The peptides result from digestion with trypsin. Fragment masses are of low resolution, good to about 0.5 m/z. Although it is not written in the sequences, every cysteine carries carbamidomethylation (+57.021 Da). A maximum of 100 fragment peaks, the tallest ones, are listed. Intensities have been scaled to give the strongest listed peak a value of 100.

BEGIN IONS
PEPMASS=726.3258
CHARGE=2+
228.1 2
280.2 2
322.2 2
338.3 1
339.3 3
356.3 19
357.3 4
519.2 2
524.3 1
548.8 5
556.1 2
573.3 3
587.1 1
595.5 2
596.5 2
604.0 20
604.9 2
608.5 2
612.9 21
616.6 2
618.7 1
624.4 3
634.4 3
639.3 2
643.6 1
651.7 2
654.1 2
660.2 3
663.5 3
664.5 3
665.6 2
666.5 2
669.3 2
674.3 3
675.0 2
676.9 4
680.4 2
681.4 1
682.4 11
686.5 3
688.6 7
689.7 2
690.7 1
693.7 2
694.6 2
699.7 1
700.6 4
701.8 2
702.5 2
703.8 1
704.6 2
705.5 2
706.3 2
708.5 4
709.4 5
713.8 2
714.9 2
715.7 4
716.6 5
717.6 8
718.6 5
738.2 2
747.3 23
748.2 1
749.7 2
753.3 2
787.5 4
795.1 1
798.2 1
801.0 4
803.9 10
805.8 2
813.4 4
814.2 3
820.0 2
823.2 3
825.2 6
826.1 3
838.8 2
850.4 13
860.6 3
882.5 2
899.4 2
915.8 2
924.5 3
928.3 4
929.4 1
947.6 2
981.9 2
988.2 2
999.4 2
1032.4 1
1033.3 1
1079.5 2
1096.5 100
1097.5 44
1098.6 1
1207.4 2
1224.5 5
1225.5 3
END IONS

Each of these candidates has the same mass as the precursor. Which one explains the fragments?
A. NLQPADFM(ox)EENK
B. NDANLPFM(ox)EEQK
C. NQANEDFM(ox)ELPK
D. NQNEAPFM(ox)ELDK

A
b and y ions that find a matching peak: 14 for A, 4 for B, 3 for C and 7 for D.

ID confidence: high
Marked peaks:
* 1096.5 = y9
* 1097.5 = y9 isotope
* 612.9 = y10²⁺
* 604.0 = y10-H2O²⁺
* 356.3 = b3
* 1224.5 = y10
* 548.8 = y9²⁺
* 813.4 = y6
* 928.3 = y7
* 357.3 = b3 isotope
* 1225.5 = y10 isotope
* 339.3 = b3-NH3
* 639.3 = b6
* 228.1 = b2
* 669.3 = y11²⁺
* 519.2 = y4
* 929.4 = y7 isotope